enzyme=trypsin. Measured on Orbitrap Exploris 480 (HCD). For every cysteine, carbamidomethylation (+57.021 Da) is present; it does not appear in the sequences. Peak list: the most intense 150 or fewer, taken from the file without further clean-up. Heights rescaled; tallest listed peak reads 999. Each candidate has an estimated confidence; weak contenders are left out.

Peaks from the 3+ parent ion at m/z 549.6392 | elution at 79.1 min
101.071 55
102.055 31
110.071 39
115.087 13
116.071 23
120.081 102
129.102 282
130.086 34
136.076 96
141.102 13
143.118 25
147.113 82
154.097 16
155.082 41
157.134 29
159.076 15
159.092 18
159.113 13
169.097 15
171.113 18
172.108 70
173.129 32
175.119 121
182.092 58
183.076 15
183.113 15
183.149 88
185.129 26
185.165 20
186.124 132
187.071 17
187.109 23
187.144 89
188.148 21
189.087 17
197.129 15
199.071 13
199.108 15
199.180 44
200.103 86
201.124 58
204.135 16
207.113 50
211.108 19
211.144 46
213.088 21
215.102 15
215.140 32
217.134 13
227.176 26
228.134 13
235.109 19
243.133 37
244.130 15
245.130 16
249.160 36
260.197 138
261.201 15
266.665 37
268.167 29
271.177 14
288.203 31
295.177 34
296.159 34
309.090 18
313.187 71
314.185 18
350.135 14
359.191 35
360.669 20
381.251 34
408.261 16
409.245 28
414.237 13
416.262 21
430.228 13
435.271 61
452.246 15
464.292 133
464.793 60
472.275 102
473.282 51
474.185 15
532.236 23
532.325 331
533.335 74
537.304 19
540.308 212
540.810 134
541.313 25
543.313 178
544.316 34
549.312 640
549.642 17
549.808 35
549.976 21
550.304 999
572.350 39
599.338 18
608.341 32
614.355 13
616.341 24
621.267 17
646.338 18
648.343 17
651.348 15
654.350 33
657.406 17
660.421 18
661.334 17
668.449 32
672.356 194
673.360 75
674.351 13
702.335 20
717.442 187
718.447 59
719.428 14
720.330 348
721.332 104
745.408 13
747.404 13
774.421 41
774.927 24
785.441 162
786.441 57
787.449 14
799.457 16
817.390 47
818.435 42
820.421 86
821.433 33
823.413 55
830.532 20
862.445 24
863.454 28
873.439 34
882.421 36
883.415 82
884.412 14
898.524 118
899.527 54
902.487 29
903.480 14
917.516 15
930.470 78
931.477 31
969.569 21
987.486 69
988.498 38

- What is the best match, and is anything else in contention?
  VSDRFDPLGKPFLR
Est. probability: 0.99

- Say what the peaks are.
  b6 (720.330); y4 (532.325); y6 (717.442); y8 2+ (464.292); y1 (175.119); b6 isotope (721.332); imm(F) (120.081); b8 (930.470); b9 (987.486); y3 (435.271); y8 2+ isotope (464.793); y6 isotope (718.447); b7 (817.390); y13 2+ (774.421); b9 isotope (988.498); y4 2+ (266.665); b8 isotope (931.477); y2 (288.203); int. PLG (268.167); y13 2+ isotope (774.927); b2 (187.109); p 3+ isotope (549.976); y7 (830.532); b6 2+ (360.669); y5 (660.421); p 3+ (549.642); b2-H2O (169.097); y2-NH3 (271.177); a2 (159.113)
Likely also present: QALLEAPDLK (2+), giving y1 (147.113); b2 (200.103); y2 (260.197); b3 (313.187); y4 (472.275); y5 (543.313); y6 (672.356); y7 (785.441); y8 (898.524); y9 (969.569)